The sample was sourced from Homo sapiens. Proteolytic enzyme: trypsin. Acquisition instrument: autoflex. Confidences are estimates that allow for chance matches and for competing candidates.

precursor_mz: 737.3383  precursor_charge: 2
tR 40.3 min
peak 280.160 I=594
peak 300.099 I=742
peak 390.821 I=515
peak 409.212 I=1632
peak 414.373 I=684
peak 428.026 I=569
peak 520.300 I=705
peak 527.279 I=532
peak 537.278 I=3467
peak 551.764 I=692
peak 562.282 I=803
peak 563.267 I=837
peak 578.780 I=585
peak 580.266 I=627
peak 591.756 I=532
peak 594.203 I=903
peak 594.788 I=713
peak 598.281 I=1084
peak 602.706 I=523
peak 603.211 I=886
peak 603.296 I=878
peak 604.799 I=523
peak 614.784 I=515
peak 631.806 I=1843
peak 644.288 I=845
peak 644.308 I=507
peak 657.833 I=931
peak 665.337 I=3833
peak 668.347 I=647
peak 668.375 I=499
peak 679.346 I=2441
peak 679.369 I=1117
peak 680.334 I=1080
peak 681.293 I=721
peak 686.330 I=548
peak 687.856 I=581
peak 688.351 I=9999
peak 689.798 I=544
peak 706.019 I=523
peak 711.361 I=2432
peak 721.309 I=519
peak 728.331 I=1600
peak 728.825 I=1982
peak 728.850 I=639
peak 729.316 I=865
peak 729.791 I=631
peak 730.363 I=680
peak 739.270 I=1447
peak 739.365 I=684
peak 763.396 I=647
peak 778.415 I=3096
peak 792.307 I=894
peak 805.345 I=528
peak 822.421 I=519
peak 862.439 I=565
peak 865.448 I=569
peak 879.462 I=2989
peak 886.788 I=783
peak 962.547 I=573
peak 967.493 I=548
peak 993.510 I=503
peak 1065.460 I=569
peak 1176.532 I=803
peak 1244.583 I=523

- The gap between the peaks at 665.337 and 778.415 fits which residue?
  gap=113.078; residue=leucine or isoleucine (L/I); residue mass=113.084

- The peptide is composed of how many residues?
  A total of 12 residues.

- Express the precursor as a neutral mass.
  1472.662 Da, from (m/z − 1.00728) × 2.

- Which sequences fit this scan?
  LGES[Phospho]QTLQQFSR (0.99)

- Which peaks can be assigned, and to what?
  * 688.35 = precursor-H3PO4++
* 665.34 = y5
* 537.28 = y4
* 778.42 = y6
* 879.46 = y7
* 711.36 = b7-H3PO4
* 728.83 = precursor-NH3++
* 631.81 = y11-H3PO4++
* 409.21 = y3
* 728.33 = precursor-H2O++
* 598.28 = b6-H3PO4
* 792.31 = b7-NH3
* 603.30 = y10-H3PO4++
* 1065.46 = b9
* 862.44 = y7-NH3
* 967.49 = b9-H3PO4

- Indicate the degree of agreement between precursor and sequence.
  Theoretical m/z 737.3403; mass error -2.7 ppm.

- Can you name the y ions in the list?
  y3, y4, y5, y6 and y7.

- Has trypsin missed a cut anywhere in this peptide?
  It has none.

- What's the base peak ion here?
  The annotation at m/z 688.351 is precursor-H3PO4++, which stands for the whole peptide after loss of phosphoric acid.